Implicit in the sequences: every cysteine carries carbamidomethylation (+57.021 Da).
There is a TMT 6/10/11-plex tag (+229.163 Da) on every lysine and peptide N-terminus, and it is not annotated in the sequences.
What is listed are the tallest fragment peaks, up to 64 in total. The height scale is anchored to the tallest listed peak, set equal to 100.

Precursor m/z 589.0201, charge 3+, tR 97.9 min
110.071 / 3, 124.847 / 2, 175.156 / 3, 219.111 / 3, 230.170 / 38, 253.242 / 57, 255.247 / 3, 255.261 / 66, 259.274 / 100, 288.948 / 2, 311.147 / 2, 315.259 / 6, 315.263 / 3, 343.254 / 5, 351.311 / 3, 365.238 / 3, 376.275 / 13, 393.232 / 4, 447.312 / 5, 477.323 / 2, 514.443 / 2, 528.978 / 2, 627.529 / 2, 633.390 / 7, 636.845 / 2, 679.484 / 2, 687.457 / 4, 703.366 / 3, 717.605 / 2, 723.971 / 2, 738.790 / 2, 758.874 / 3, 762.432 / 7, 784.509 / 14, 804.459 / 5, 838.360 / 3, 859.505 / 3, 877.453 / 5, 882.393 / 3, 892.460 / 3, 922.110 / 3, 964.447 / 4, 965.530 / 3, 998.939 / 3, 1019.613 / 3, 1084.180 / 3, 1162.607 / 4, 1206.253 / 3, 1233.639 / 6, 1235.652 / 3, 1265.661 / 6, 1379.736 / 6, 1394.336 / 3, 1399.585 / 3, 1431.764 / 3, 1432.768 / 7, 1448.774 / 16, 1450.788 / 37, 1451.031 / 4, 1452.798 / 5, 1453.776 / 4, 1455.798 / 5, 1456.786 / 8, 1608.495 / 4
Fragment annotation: 376.28 y1; 447.31 y2; 633.39 y3; 762.43 y4; 877.45 y5; 343.25 b1; 315.26 a1; 230.17 intact tag
Peptide candidates:
1) LSTKDEWAK (prob. 0.90)
Modified residues: only the fixed ones; Bond coverage: 6 of 8; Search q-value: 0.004; Order not fixed by the main ion series: S2-K4

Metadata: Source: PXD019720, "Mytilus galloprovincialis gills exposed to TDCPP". Material from Mytilus galloprovincialis was analysed. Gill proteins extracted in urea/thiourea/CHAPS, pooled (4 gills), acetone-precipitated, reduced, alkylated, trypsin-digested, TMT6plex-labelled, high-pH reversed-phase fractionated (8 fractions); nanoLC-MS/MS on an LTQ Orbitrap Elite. The sample: run type: fraction series; material: gills; mixed conditions: control, solvent control (acetone) and TDCPP 10 µg/L at 7 and 28 days; extract: high pH reversed-phase peptide fraction; fraction: fraction 6. Protease: trypsin. Which instrument? LTQ Orbitrap Elite.